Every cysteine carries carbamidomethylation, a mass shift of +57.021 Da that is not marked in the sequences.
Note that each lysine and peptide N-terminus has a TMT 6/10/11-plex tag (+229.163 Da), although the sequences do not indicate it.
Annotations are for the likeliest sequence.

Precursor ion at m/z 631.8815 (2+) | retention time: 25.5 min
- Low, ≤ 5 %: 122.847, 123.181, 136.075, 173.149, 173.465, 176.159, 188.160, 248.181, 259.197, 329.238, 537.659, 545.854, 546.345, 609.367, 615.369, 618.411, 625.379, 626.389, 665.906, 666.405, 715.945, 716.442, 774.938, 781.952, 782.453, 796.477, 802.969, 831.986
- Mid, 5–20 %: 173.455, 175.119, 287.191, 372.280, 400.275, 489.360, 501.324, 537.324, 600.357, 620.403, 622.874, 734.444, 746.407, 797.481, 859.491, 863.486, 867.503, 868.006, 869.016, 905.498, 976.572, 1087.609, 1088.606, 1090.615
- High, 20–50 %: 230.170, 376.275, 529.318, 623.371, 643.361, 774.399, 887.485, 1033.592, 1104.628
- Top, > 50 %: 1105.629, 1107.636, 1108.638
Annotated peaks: 376.275 is y1 +K | 489.360 is y2 +L | 620.403 is y3 +M | 734.444 is y4 +N | 863.486 is y5 +E | 976.572 is y6 +L | 287.191 is b1 +G | 400.275 is b2 +L | 529.318 is b3 +E | 643.361 is b4 +N | 774.399 is b5 +M | 887.485 is b6 +L | 259.197 is a1 | 372.280 is a2 | 501.324 is a3 | 615.369 is a4 | 746.407 is a5 | 859.491 is a6 | 622.874 is p-H2O²⁺ | 623.371 is p-NH3²⁺ | 230.170 is whole tag
Sequence: GLENMLK [0.99]
Intensity explained: 39%
Protein match: Beta-galactosidase-1-like protein (GLB1L, Q6UWU2)
Location: 288-294
Precursor neutral mass: 1261.748 Da
Residues whose order the peaks leave open: none

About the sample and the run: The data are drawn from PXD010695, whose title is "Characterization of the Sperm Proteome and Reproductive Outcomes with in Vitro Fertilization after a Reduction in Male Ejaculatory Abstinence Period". The analysed material came from Homo sapiens. Sample conditions: material: sperm from semen; clinical group: normal. Protease: trypsin. The measurements used Orbitrap Fusion as the mass spectrometer and HCD for fragmentation.